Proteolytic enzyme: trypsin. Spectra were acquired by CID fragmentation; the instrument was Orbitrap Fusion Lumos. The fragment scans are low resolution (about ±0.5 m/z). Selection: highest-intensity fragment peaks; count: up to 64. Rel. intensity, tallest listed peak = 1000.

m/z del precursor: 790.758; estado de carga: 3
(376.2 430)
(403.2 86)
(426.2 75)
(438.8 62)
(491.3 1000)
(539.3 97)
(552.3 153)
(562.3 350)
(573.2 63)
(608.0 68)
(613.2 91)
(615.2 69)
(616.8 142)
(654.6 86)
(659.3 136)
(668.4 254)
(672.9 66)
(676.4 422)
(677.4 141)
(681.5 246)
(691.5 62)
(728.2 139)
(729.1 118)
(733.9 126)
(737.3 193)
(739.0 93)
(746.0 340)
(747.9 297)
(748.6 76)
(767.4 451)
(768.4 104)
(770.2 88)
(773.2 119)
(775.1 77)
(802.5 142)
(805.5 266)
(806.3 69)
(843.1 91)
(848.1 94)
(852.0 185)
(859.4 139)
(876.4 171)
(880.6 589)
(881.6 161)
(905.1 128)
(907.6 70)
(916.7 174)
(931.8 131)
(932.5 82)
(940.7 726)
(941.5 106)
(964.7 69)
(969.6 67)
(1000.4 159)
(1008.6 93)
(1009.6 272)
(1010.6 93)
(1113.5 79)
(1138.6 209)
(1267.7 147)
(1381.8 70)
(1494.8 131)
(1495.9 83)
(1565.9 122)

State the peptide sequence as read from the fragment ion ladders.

Since the precursor at m/z 790.758 has charge 3+, its neutral mass is 2369.252 Da.

From the C-terminus, the y series, with water plus one proton (19.018) as its origin:
y1 376.2: +357.2 = K(+229.16)
y2 491.3: +115.1 = D
y3 562.3: +71.0 = A
y4 676.4: +114.1 = N
y5 805.5: +129.1 = E
y6 876.4: +70.9 = A
Subtract the last y ion from the whole peptide (MH+): 1493.9 = a gap that this step does not resolve

We read the b series from the N-terminus, starting from a proton (1.007):
b ion 426.2: +425.2 = a gap that this step does not resolve
b ion 539.3: +113.1 = L/I
b ion 668.4: +129.1 = E
b ion 767.4: +99.0 = V
b ion 880.6: +113.2 = L/I
b ion 1009.6: +129.0 = E
b ion 1138.6: +129.0 = E
b ion 1267.7: +129.1 = E
b ion 1381.8: +114.1 = N
b ion 1494.8: +113.0 = L/I
b ion 1565.9: +71.1 = A

Together the steps give [425.2 Da]LEVLEEENLAENADK[TMT6plex], with each open stretch written as its mass. L = Leu or Ile.

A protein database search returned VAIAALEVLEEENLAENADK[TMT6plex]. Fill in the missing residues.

VAIAA weighs 425.264, for the gap of 425.2.
Whole peptide: calculated 2369.253 Da, measured 2369.252.

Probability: 99%
Interpreted peaks: 376.2 is y1; 403.2 is y5^2; 426.2 is b5; 438.8 is y6^2; 491.3 is y2; 539.3 is b6; 552.3 is y8^2; 562.3 is y3; 616.8 is y9^2; 659.3 is y4-NH3; 668.4 is b7; 676.4 is y4; 677.4 is y4 13C; 681.5 is y10^2; 691.5 is b13^2; 739.0 is b14-H2O^2; 746.0 is y11^2; 747.9 is b14^2; 767.4 is b8; 768.4 is b8 13C; 802.5 is y12^2; 805.5 is y5; 806.3 is y5 13C; 843.1 is y13-H2O^2; 848.1 is b16^2; 852.0 is y13^2; 859.4 is y6-NH3; 876.4 is y6; 880.6 is b9; 881.6 is b9 13C; 905.1 is b17^2; 907.6 is y14-H2O^2; 916.7 is y14^2; 940.7 is b18^2; 1008.6 is y16^2; 1009.6 is b10; 1010.6 is b10 13C; 1138.6 is b11; 1267.7 is b12; 1381.8 is b13; 1494.8 is b14; 1495.9 is b14 13C; 1565.9 is b15